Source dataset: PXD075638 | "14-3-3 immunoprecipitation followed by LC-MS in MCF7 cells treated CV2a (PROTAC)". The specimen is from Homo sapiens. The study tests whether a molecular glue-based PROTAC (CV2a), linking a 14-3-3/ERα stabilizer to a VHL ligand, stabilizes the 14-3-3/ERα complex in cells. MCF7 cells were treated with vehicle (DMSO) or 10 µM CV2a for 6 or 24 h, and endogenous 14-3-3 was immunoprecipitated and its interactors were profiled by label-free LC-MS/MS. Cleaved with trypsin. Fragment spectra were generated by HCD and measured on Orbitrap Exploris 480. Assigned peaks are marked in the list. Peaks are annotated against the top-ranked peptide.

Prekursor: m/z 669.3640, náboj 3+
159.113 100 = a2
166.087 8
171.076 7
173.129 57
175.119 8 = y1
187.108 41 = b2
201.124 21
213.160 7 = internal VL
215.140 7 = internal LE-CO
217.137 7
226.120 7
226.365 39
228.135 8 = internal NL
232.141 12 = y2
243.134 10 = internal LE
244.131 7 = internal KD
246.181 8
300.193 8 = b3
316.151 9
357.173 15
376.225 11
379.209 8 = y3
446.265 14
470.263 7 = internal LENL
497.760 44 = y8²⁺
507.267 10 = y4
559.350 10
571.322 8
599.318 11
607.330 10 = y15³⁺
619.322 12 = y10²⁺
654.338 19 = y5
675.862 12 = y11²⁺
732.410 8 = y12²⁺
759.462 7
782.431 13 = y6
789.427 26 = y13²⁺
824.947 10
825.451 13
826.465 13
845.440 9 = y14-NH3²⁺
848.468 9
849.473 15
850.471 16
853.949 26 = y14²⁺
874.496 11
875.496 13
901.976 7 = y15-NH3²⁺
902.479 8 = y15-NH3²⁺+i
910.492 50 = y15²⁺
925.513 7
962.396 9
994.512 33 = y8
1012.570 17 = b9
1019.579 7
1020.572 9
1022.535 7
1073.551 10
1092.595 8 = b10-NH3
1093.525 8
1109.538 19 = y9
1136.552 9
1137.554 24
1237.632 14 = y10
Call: SVLENLIKDPDKFQFGR
Reliability: confident
Other contenders: none found
Modified residues: none
Monoisotopic mass: 2005.0633 Da
Error: +3.4 ppm
From protein: Unconventional myosin-Vb (MYO5B, Q9ULV0)
Protein positions: 727-743
Order not fixed by the main ion series: S1-V2, P10-D11
Probably mixed in: SLDM[Oxidation]DSIIAEVK [z=2] - b2 201.124, y2 246.181, b3 316.151, y4 446.265, y5 559.350, y7 759.462, y8 874.496, y10 1136.552